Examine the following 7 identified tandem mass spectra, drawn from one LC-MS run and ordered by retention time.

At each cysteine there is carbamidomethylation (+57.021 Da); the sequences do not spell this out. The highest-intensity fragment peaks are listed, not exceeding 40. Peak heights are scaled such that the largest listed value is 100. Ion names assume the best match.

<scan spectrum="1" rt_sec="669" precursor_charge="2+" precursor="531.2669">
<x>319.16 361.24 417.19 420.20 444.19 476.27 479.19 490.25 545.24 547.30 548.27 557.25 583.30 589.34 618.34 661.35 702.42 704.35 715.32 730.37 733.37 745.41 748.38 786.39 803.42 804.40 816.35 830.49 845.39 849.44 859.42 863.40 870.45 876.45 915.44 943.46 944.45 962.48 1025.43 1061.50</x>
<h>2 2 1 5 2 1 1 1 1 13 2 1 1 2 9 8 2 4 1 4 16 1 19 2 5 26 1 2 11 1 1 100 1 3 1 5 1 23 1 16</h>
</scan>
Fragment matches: 319.16 = y3; 420.20 = y4; 548.27 = y5; 661.35 = y6; 748.38 = y7; 863.40 = y8; 962.48 = y9; 915.44 = b9; 730.37 = y7-H2O; 845.39 = y8-H2O; 944.45 = y9-H2O
Top hit: VVDSLQTGDK
Match probability: 90%
Calculated monoisotopic mass: 1060.5401 Da
Intensity explained: 59%
Backbone bonds with an ion: 8 of 9
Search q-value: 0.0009

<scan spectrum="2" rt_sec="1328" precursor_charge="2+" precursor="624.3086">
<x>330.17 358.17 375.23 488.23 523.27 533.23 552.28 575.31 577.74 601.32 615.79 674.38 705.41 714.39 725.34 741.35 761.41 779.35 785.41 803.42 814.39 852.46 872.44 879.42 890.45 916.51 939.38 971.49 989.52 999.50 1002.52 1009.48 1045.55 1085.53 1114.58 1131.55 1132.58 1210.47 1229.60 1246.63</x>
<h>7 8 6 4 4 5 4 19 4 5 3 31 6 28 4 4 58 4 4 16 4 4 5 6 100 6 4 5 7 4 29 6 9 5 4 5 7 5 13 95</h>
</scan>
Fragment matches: 575.31 = y5; 674.38 = y6; 761.41 = y7; 890.45 = y8; 989.52 = y9; 552.28 = y10^2+; 358.17 = b4; 872.44 = y8-H2O
Top hit: GSNVESVAESLR
Match probability: 99%
Calculated monoisotopic mass: 1246.6153 Da
Intensity explained: 42%
Backbone bonds with an ion: 6 of 11
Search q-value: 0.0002
Probable co-eluting peptide: ISELENSLAAAK, charge 2, m/z 623.33; its peaks: 803.42 = y8; 916.51 = y9; 1045.55 = y10; 1132.58 = y11

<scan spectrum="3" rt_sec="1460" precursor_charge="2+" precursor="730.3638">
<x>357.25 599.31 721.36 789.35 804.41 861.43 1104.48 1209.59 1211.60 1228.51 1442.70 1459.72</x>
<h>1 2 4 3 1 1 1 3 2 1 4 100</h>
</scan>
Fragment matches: 357.25 = y3; 804.41 = y7; 861.43 = y8; 1209.59 = y11; 721.36 = prec-H2O^2+
Top hit: HLNYAGGFQDPLK
Match probability: 90%
Calculated monoisotopic mass: 1458.7256 Da
Intensity explained: 9%
Backbone bonds with an ion: 4 of 12
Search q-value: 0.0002

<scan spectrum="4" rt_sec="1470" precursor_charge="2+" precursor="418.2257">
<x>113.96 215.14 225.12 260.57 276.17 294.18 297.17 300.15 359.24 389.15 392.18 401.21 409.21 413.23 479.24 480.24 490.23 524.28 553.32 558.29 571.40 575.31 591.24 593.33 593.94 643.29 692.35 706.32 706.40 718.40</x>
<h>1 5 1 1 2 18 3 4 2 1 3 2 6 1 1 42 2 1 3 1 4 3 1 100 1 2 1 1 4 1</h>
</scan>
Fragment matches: 294.18 = y2; 409.21 = y3; 480.24 = y4; 593.33 = y5; 297.17 = y5^2+; 706.40 = y6; 276.17 = y2-H2O; 392.18 = y3-NH3; 575.31 = y5-H2O; 225.12 = b2-H2O; 215.14 = a2; 300.15 = internal-LAD
Top hit: EILADFK
Match probability: 99%
Calculated monoisotopic mass: 834.4487 Da
Intensity explained: 87%
Backbone bonds with an ion: 5 of 6
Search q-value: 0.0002

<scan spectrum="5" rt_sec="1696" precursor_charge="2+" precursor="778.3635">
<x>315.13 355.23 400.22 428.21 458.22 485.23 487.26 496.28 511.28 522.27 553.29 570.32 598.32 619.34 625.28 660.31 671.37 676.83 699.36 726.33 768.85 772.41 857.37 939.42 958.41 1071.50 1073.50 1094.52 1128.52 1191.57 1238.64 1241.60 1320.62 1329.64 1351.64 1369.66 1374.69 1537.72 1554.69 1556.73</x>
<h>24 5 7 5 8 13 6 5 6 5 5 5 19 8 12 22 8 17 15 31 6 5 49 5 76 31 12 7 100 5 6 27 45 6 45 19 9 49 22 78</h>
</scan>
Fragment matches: 625.28 = y5; 726.33 = y6; 857.37 = y7; 958.41 = y8; 1071.50 = y9; 1128.52 = y10; 1241.60 = y11; 1369.66 = y12; 315.13 = b3; 428.21 = b4; 485.23 = b5; 598.32 = b6; 699.36 = b7; 1351.64 = y12-H2O; 676.83 = y12-NH3^2+; 400.22 = a4; 570.32 = a6; 671.37 = a7
Top hit: ADQLGLTMTDAEYK
Match probability: 99%
Calculated monoisotopic mass: 1554.7236 Da
Intensity explained: 61%
Backbone bonds with an ion: 8 of 13
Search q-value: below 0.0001

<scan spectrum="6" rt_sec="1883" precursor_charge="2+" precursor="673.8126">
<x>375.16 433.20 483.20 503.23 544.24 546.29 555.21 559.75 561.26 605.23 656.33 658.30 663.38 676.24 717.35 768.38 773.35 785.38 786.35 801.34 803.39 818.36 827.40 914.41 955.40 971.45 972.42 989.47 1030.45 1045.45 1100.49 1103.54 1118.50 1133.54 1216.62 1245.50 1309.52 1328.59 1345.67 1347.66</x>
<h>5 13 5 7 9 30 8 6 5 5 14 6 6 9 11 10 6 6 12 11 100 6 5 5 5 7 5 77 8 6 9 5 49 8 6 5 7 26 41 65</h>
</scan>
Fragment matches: 433.20 = y3; 546.29 = y4; 803.39 = y6; 989.47 = y7; 1118.50 = y8; 559.75 = y8^2+; 544.24 = b4; 801.34 = b6; 914.41 = b7; 658.30 = y5-NH3; 785.38 = y6-H2O; 786.35 = y6-NH3; 971.45 = y7-H2O; 972.42 = y7-NH3; 1100.49 = y8-H2O
Top hit: DLEWQELEER
Match probability: 99%
Calculated monoisotopic mass: 1345.6150 Da
Intensity explained: 55%
Backbone bonds with an ion: 5 of 9
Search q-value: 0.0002

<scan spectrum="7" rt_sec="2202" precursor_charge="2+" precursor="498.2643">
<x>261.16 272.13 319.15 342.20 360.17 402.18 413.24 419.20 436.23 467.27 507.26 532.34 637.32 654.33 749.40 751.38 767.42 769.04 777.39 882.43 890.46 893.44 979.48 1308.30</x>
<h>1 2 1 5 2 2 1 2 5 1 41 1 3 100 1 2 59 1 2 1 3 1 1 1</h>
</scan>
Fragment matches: 436.23 = y3; 507.26 = y4; 654.33 = y5; 767.42 = y6; 342.20 = b3; 272.13 = y2-NH3; 419.20 = y3-NH3; 319.15 = y5-NH3^2+; 261.16 = internal-LF
Top hit: DLLFAFNR
Match probability: 99%
Calculated monoisotopic mass: 994.5236 Da
Intensity explained: 90%
Backbone bonds with an ion: 4 of 7
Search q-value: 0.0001

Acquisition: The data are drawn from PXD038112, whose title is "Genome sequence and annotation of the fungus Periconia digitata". Species sampled: Periconia digitata. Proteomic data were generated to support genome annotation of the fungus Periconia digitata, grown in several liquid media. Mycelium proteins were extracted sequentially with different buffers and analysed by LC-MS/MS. Recorded for this sample: strain: Y3 (CNCM I-4278); material: mycelium. Protein cleavage by trypsin. Instrument for these spectra: timsTOF Pro.